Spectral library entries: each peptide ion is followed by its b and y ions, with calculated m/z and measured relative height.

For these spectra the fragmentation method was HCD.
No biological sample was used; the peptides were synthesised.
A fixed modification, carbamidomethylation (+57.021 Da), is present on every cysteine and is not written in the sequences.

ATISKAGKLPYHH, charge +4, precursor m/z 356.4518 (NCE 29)
156.077 100 y1
173.092 12 b2
277.130 34 y4^2+
293.136 14 y2
333.672 4 y5^2+
350.866 2 y9^3+
379.877 7 y10^3+
417.572 5 y11^3+
426.230 4 y7^2+
451.254 3 y12^3+
456.199 8 y3
461.748 13 y8^2+
525.796 8 y9^2+
553.252 67 y4
569.312 41 y10^2+
625.854 3 y11^2+
666.336 10 y5
851.452 7 y7
922.489 11 y8

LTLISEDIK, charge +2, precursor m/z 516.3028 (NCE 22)
147.113 3 y1
215.139 65 b2
260.197 12 y2
328.223 13 b3
375.224 2 y3
409.237 19 y7^2+
441.307 9 b4
459.761 5 y8^2+
504.266 5 y4
528.339 1 b5
591.298 57 y5
704.383 54 y6
772.409 4 b7
817.467 100 y7
918.514 22 y8

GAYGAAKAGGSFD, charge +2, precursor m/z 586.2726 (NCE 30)
129.066 8 b2
134.045 23 y1
281.113 32 y2
292.129 23 b3
349.151 12 b4
368.145 4 y3
420.188 13 b5
491.225 6 b6
522.243 12 y11^2+
553.225 10 y6
619.320 8 b7
681.320 29 y7
690.357 8 b8
747.378 11 b9
752.357 53 y8
823.394 46 y9
880.416 100 y10
891.432 21 b11
1043.479 11 y11

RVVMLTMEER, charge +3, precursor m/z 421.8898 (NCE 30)
175.119 27 y1
256.177 7 b2
282.626 2 y4^2+
304.162 35 y2
333.150 2 y5^2+
350.712 2 b6^2+
355.245 54 b3
416.233 11 b7^2+
433.204 57 y3
486.286 100 b4
564.245 65 y4
599.370 48 b5
665.292 62 y5
700.417 12 b6
778.376 9 y6

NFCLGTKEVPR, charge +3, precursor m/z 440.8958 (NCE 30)
136.589 3 y2^2+
175.119 32 y1
186.124 1 y3^2+
262.119 12 b2
272.172 64 y2
314.692 18 y5^2+
365.216 14 y6^2+
371.240 42 y3
393.727 93 y7^2+
422.149 1 b3
450.269 100 y8^2+
500.283 74 y4
530.284 100 y9^2+
603.819 36 y10^2+
628.378 26 y5
729.425 12 y6
786.447 58 y7
899.531 14 y8

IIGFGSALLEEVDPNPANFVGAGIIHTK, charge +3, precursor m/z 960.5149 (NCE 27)
147.113 2 y1
227.175 60 b2
248.160 8 y2
284.197 34 b3
385.219 24 y3
431.265 8 b4
448.272 4 y9^2+
488.287 4 b5
498.303 16 y4
521.806 2 y10^2+
575.319 2 b6
578.827 5 y11^2+
611.388 2 y5
646.356 36 b7
662.872 59 y13^2+
668.409 20 y6
719.894 4 y14^2+
739.446 10 y7
759.440 34 b8
768.420 100 y15^2+
796.468 70 y8
825.934 20 y16^2+
872.524 14 b9
875.468 11 y17^2+
895.536 36 y9
939.989 14 y18^2+
1001.567 11 b10
1004.510 32 y19^2+
1042.604 21 y10
1061.052 31 y20^2+
1117.594 24 y21^2+
1130.609 9 b11
1153.113 12 y22^2+
1156.647 27 y11
1196.629 10 y23^2+
1225.140 36 y24^2+
1227.684 6 y12
1229.678 9 b12
1298.674 8 y25^2+
1324.737 31 y13
1327.185 77 y26^2+
1344.705 18 b13
1383.727 5 y27^2+
1438.780 4 y14
1535.833 40 y15
1555.800 9 b15
1650.860 10 y16
1652.853 2 b16
1749.928 2 y17
1878.971 2 y18

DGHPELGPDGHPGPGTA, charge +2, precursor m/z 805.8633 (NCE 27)
310.115 100 b3
345.177 21 y4
499.251 88 y6
536.210 15 b5
556.741 6 b11^2+
633.779 6 b13^2+
649.294 18 b6
651.310 25 y14^2+
682.305 3 b14^2+
693.331 11 y8
706.315 12 b7
710.816 11 b15^2+
719.839 24 y15^2+
748.350 12 y16^2+
761.339 14 b16^2+
803.368 24 b8
905.411 12 y10
918.395 11 b9
962.433 27 y11
1075.517 10 y12
1112.476 46 b11
1204.559 5 y13
1301.612 56 y14

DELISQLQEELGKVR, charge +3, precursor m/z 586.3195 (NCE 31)
175.119 4 y1
245.077 67 b2
274.187 4 y2
358.161 28 b3
402.282 2 y3
459.304 8 y4
471.245 6 b4
479.769 3 y8^2+
536.311 12 y9^2+
572.388 7 y5
600.341 8 y10^2+
643.857 100 y11^2+
700.399 57 y12^2+
701.430 10 y6
756.941 29 y13^2+
830.473 15 y7
958.532 18 y8
1071.616 13 y9
1286.706 4 y11

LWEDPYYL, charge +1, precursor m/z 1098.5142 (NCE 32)
295.165 78 y2
300.171 100 b2
429.213 15 b3
458.229 15 y3
544.240 42 b4
555.281 89 y4
641.293 22 b5
670.308 9 y5
804.356 25 b6
967.420 22 b7

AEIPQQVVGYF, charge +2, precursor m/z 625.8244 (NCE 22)
166.086 100 y1
201.087 44 b2
314.171 33 b3
329.150 26 y2
386.171 27 y3
485.239 28 y4
539.282 4 b5
584.308 20 y5
667.341 20 b6
712.366 10 y6
766.409 37 b7
865.478 65 b8
922.499 59 b9
937.478 94 y8
1050.562 6 y9
1085.563 53 b10

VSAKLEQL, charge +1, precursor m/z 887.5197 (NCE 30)
187.108 6 b2
260.160 6 y2
386.240 50 b4
499.324 100 b5
628.366 75 b6
630.382 31 y5
701.419 17 y6
756.425 38 b7
788.451 10 y7

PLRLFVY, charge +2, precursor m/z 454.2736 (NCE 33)
182.081 46 y1
211.144 1 b2
240.668 3 b4^2+
281.150 7 y2
314.202 24 b5^2+
363.737 3 b6^2+
367.245 12 b3
480.329 14 b4
627.398 100 b5
697.403 11 y5
726.466 38 b6
810.487 20 y6

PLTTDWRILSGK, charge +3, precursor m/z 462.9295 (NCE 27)
147.113 4 y1
204.134 4 y2
211.144 15 b2
291.166 6 y3
312.192 4 b3
404.250 2 y4
430.261 100 y7^2+
487.775 3 y8^2+
517.334 2 y5
528.266 19 b5
538.298 11 y9^2+
548.811 1 b9^2+
588.822 88 y10^2+
620.838 1 b11^2+
645.364 46 y11^2+
859.515 3 y7
974.542 4 y8
1075.589 2 y9

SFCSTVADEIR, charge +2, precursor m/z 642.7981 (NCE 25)
175.119 9 y1
235.108 37 b2
288.203 12 y2
395.138 38 b3
417.246 11 y3
482.170 4 b4
525.748 89 y9^2+
532.273 25 y4
583.218 3 b5
599.282 6 y10^2+
603.310 91 y5
682.286 3 b6
702.378 56 y6
753.324 1 b7
803.426 53 y7
890.458 100 y8
1050.488 76 y9